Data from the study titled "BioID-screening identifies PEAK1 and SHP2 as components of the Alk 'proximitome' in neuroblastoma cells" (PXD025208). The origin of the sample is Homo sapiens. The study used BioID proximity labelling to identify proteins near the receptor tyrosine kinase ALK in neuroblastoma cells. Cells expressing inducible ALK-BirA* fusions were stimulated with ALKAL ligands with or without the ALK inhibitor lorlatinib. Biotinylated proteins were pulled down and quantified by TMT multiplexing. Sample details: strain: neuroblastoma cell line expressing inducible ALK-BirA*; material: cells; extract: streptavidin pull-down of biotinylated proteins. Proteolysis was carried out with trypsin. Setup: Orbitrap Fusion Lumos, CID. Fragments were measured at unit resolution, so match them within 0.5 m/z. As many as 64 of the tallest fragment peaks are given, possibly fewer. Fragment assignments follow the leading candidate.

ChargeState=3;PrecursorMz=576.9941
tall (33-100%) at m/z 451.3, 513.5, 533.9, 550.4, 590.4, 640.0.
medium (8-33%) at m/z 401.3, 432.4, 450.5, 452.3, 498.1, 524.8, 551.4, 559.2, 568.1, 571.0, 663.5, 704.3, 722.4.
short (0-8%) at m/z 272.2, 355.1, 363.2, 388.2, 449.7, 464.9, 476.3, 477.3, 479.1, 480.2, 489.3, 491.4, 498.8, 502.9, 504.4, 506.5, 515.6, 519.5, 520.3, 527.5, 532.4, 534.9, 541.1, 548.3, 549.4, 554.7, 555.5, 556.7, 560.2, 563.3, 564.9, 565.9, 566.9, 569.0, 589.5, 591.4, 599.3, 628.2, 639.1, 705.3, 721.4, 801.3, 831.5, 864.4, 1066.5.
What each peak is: 451.3 (y_1 +K[+304.2071]), 550.4 (y_2 +V), 663.5 (y_3 +L), 831.5 (y_5 +PA), 464.9 (y_6++ +P), 513.5 (y_7++ +P), 704.3 (b_3 +[+304.2071]-YSC[+45.9877]), 801.3 (b_4 +P), 401.3 (b_4++), 449.7 (b_5++ +P), 498.1 (b_6++ +P), 1066.5 (b_7 +A), 533.9 (b_7++), 590.4 (b_8++ +L), 640.0 (b_9++ +V), 532.4 (y_2-H2O), 524.8 (b_7-H2O++), 571.0 (precursor-H2O+++), 452.3 (y_1 M+1), 551.4 (y_2 M+1), 705.3 (b_3 M+1)
Possible identities:
  [+304.2071]-YSC[+45.9877]PPPALVK[+304.2071] - almost certain
PTMs: a TMTpro tag on the N-terminus, methylthio (MMTS) blocking on C3 and a TMTpro tag on K10
Calculated mass: 1727.9600 Da
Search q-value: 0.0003
Species: Homo sapiens
Order not shown by the fragments: Y1-C3